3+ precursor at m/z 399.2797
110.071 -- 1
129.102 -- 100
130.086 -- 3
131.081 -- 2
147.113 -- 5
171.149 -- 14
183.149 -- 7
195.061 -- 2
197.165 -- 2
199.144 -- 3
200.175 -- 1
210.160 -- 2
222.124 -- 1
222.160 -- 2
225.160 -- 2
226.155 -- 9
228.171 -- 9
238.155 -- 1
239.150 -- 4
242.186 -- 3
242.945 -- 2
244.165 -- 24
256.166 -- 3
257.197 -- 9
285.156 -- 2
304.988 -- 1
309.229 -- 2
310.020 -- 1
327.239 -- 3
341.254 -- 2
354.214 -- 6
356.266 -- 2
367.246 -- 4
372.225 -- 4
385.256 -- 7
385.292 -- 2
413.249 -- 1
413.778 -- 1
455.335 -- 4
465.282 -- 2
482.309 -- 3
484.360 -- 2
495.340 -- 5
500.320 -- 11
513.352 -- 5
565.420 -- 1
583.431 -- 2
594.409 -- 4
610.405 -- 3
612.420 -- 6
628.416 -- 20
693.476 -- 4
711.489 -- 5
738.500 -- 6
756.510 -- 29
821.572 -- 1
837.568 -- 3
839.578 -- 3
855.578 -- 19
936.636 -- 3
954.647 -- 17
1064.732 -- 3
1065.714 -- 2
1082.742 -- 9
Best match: LKVVKKKQPK
How sure: very strong, 99%
PTMs: none
Chemical formula: C56H106N16O12
Backbone bonds with an ion: 9 of 9
Protein match: Ribosome biogenesis protein NOP53 (Y39B6A.33, Q9NEU5)
Termini: one end was not made by the enzyme
Order not fixed by the main ion series: none
Peak labels: y1-H2O 129.102; y6 756.510; y2 244.165; y5 628.416; y7 855.578; y8 954.647; y4 500.320; y9 1082.742; y2-H2O 226.155; int KKQ 385.256; y3-H2O 354.214; y1 147.113; int KKKQ 513.352; y3 372.225; int KVVK 455.335; b2 242.186; int KVV 327.239; y4-H2O 482.309; y1-NH3 130.086; int VKK 356.266; int KKK 385.292; b3 341.254; y9-NH3 1065.714; int VKKK 484.360; b2-NH3 225.160

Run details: The analysed material came from Caenorhabditis elegans. Experimental condition: strain: syp-4::ha(ie29); gfp::cosa-1(meIs8); genotype: HA-tagged SYP-4, GFP-tagged COSA-1; material: meiotic nuclei from germline; time: young adult (48 hours after L1); medium: peptone-enriched nematode growth medium with E. coli OP50; treatment: bait: anti-HA antibody (SYP-4::HA); extract: anti-HA immunoprecipitation, in-gel digestion. Digest: chymotrypsin.